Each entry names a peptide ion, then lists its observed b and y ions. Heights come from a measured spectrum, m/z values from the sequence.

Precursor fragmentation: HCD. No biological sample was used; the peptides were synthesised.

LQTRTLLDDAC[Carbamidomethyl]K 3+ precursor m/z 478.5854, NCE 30
    596.803 100 <y(10)²⁺>
    660.832 63 <y(11)²⁺>
    147.113 43 <y(1)>
    608.234 39 <y(5)>
    242.150 26 <b(2)>
    713.430 24 <b(6)>
    493.208 22 <y(4)>
    378.181 18 <y(3)>
    721.319 16 <y(6)>
    307.143 14 <y(2)>
    600.346 12 <b(5)>
    546.279 10 <y(9)²⁺>
    644.322 6 <b(11)²⁺>
    357.219 5 <b(6)²⁺>

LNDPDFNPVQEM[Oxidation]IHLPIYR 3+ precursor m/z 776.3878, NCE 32
    548.319 100 <y(4)>
    756.406 96 <y(12)²⁺>
    343.161 46 <b(3)>
    798.462 44 <y(6)>
    228.134 41 <b(2)>
    661.403 34 <y(5)>
    993.001 32 <y(16)²⁺>
    813.427 26 <y(13)²⁺>
    175.119 19 <y(1)>
    658.345 16 <y(10)²⁺>
    1315.683 15 <y(10)>
    911.546 13 <y(7)>
    1187.624 12 <y(9)>
    944.475 11 <y(15)²⁺>
    886.961 11 <y(14)²⁺>
    1511.804 11 <y(12)>
    707.879 10 <y(11)²⁺>
    1058.582 10 <y(8)>
    338.182 9 <y(2)>
    702.309 5 <b(6)>
    529.794 5 <y(8)²⁺>
    1050.515 4 <y(17)²⁺>
    594.316 3 <y(9)²⁺>

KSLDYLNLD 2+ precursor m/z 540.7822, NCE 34
    607.309 100 <b(5)>
    834.436 85 <b(7)>
    720.393 63 <b(6)>
    247.129 48 <y(2)>
    134.045 36 <y(1)>
    444.245 33 <b(4)>
    329.218 12 <b(3)>
    947.520 6 <b(8)>
    474.256 5 <y(4)>
    474.263 5 <b(8)²⁺>
    361.172 5 <y(3)>
    216.134 4 <b(2)>
    360.700 4 <b(6)²⁺>

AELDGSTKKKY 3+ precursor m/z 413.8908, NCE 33
    463.751 100 <y(8)²⁺>
    520.293 77 <y(9)²⁺>
    406.237 73 <y(7)²⁺>
    201.087 70 <b(2)>
    926.494 62 <y(8)>
    811.467 43 <y(7)>
    182.081 33 <y(1)>
    310.176 31 <y(2)>
    438.271 24 <y(3)>
    667.414 19 <y(5)>
    584.814 17 <y(10)²⁺>
    566.366 11 <y(4)>
    465.748 10 <b(9)²⁺>
    754.446 9 <y(6)>
    377.727 8 <y(6)²⁺>

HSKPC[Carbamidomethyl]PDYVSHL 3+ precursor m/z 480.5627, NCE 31
    830.404 100 <y(7)>
    269.161 87 <y(2)>
    225.098 86 <b(2)>
    356.193 72 <y(3)>
    415.706 66 <y(7)²⁺>
    618.325 61 <y(5)>
    586.264 55 <b(10)²⁺>
    733.352 48 <y(6)>
    411.682 40 <b(7)²⁺>
    493.213 37 <b(8)²⁺>
    455.261 33 <y(4)>
    542.748 31 <b(9)²⁺>
    544.247 28 <y(9)²⁺>
    305.642 22 <b(5)²⁺>
    353.193 20 <b(3)>
    610.277 19 <b(5)>
    651.811 19 <y(11)²⁺>
    132.102 17 <y(1)>
    1087.488 14 <y(9)>
    654.793 14 <b(11)²⁺>
    354.168 6 <b(6)²⁺>
    608.295 6 <y(10)²⁺>
    225.627 5 <b(4)²⁺>
    822.356 5 <b(7)>
    990.435 4 <y(8)>
    450.246 4 <b(4)>
    495.721 4 <y(8)²⁺>

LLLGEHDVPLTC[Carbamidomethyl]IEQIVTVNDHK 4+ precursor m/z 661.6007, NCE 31
    812.426 100 <y(7)>
    713.358 91 <y(6)>
    227.175 78 <b(2)>
    925.510 46 <y(8)>
    806.409 40 <y(21)³⁺>
    877.478 39 <b(8)>
    778.891 37 <y(13)²⁺>
    883.959 29 <y(15)²⁺>
    513.242 27 <y(4)>
    1053.569 26 <y(9)>
    778.409 21 <b(7)>
    284.172 21 <y(2)>
    612.310 19 <y(5)>
    1182.611 19 <y(10)>
    487.769 17 <b(9)²⁺>
    406.717 17 <y(7)²⁺>
    844.104 17 <y(22)³⁺>
    147.113 15 <y(1)>
    648.351 15 <y(11)²⁺>
    591.809 14 <y(10)²⁺>
    728.367 14 <y(12)²⁺>
    674.850 13 <b(12)²⁺>

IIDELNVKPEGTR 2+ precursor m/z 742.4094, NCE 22
    559.283 100 <y(5)>
    629.325 63 <y(11)²⁺>
    687.378 61 <y(6)>
    571.812 44 <y(10)²⁺>
    797.440 38 <b(7)>
    900.490 37 <y(8)>
    471.245 31 <b(4)>
    685.867 20 <y(12)²⁺>
    786.447 19 <y(7)>
    333.188 18 <y(3)>
    1257.643 16 <y(11)>
    584.329 16 <b(5)>
    227.175 15 <b(2)>
    698.372 15 <b(6)>
    507.291 13 <y(9)²⁺>
    1013.574 11 <y(9)>
    925.535 9 <b(8)>
    342.202 8 <b(3)>
    1151.631 7 <b(10)>
    175.119 6 <y(1)>
    450.749 6 <y(8)²⁺>
    1142.616 3 <y(10)>
    462.231 2 <y(4)>
    276.167 2 <y(2)>
    1309.700 1 <b(12)>

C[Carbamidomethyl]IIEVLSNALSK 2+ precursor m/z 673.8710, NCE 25
    1073.620 100 <y(10)>
    274.122 95 <b(2)>
    960.536 64 <y(9)>
    732.425 55 <y(7)>
    619.341 37 <y(6)>
    831.493 36 <y(8)>
    387.206 32 <b(3)>
    516.249 27 <b(4)>
    615.317 20 <b(5)>
    234.145 12 <y(2)>
    532.309 9 <y(5)>
    728.401 9 <b(6)>
    537.314 5 <y(10)²⁺>
    347.229 4 <y(3)>
    1000.513 4 <b(9)>
    418.266 4 <y(4)>
    147.113 4 <y(1)>
    1113.597 2 <b(10)>
    815.433 2 <b(7)>
    1186.704 1 <y(11)>
    1200.629 1 <b(11)>
    480.772 1 <y(9)²⁺>
    593.856 1 <y(11)²⁺>

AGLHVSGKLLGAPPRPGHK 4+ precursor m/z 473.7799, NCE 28
    394.730 100 <y(7)²⁺>
    515.301 96 <y(10)²⁺>
    458.759 95 <y(9)²⁺>
    432.259 56 <b(9)²⁺>
    750.426 42 <b(8)>
    588.685 41 <y(17)³⁺>
    788.453 37 <y(7)>
    375.716 33 <b(8)²⁺>
    478.277 31 <b(5)>
    488.801 30 <b(10)²⁺>
    550.990 28 <y(16)³⁺>
    379.209 27 <b(4)>
    571.843 23 <y(11)²⁺>
    622.331 23 <b(7)>
    691.400 22 <y(6)>
    147.113 21 <y(1)>
    582.669 19 <b(18)³⁺>
    505.304 19 <y(15)³⁺>
    472.281 15 <y(14)³⁺>
    565.309 14 <b(6)>
    863.510 14 <b(9)>
    430.248 13 <y(8)²⁺>
    607.692 11 <y(18)³⁺>
    916.511 10 <y(9)>
    242.150 10 <b(3)>
    438.246 10 <y(4)>
    552.830 9 <b(12)²⁺>
    707.917 8 <y(14)²⁺>
    424.263 7 <y(12)³⁺>
    343.870 7 <y(10)³⁺>
    517.311 5 <b(11)²⁺>
    129.066 5 <b(2)>
    594.347 5 <y(5)>
    757.452 4 <y(15)²⁺>
    536.983 4 <b(17)³⁺>
    263.489 2 <y(7)³⁺>

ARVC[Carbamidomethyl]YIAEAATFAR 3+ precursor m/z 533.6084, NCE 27
    650.308 100 <b(5)>
    636.346 90 <y(6)>
    565.309 90 <y(5)>
    836.426 85 <y(8)>
    763.392 81 <b(6)>
    494.272 79 <y(4)>
    765.389 70 <y(7)>
    834.429 58 <b(7)>
    963.472 43 <b(8)>
    393.224 32 <y(3)>
    764.390 28 <y(13)²⁺>
    487.245 27 <b(4)>
    482.239 24 <b(8)²⁺>
    417.718 20 <b(7)²⁺>
    382.200 20 <b(6)²⁺>
    517.758 13 <b(9)²⁺>
    325.658 13 <b(5)²⁺>
    1034.509 11 <b(9)>
    246.156 10 <y(2)>
    175.119 7 <y(1)>
    247.640 5 <y(4)²⁺>
    603.800 4 <b(11)²⁺>
    244.126 3 <b(4)²⁺>
    418.717 2 <y(8)²⁺>
    677.335 2 <b(12)²⁺>
    383.198 1 <y(7)²⁺>

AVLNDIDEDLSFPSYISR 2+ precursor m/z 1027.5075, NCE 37
    722.383 100 <y(6)>
    1069.568 55 <y(9)>
    956.484 49 <y(8)>
    1428.664 48 <y(12)>
    869.452 38 <y(7)>
    171.113 34 <b(2)>
    1313.637 27 <y(11)>
    175.119 25 <y(1)>
    1184.595 25 <y(10)>
    262.151 18 <y(2)>
    513.267 14 <b(5)>
    1541.748 14 <y(13)>
    375.235 13 <y(3)>
    284.197 11 <b(3)>
    1429.685 11 <b(13)>
    625.330 11 <y(5)>
    538.298 9 <y(4)>
    1656.775 6 <y(14)>
    1770.818 4 <y(15)>
    626.351 4 <b(6)>
    398.240 1 <b(4)>

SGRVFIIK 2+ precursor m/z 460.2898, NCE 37
    660.383 100 <b(6)>
    547.299 93 <b(5)>
    147.113 44 <y(1)>
    260.197 13 <y(2)>
    773.467 11 <b(7)>
    301.162 11 <b(3)>
    400.230 9 <b(4)>
    274.153 3 <b(5)²⁺>
    619.418 1 <y(5)>
    373.281 1 <y(3)>
    145.061 1 <b(2)>

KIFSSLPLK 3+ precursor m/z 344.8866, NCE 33
    357.250 100 <y(3)>
    147.113 87 <y(1)>
    260.197 69 <y(2)>
    179.128 35 <y(3)²⁺>
    242.186 24 <b(2)>
    563.319 18 <b(5)>
    389.255 9 <b(3)>
    476.287 7 <b(4)>
    470.334 3 <y(4)>

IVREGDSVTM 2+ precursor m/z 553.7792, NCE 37
    757.384 100 <b(7)>
    670.352 88 <b(6)>
    150.058 73 <y(1)>
    251.106 73 <y(2)>
    856.452 44 <b(8)>
    957.500 9 <b(9)>
    894.399 7 <y(8)>
    369.261 7 <b(3)>
    479.254 5 <b(9)²⁺>
    993.467 4 <y(9)>
    213.160 3 <b(2)>
    555.325 3 <b(5)>
    498.303 2 <b(4)>
    379.196 2 <b(7)²⁺>
    335.680 1 <b(6)²⁺>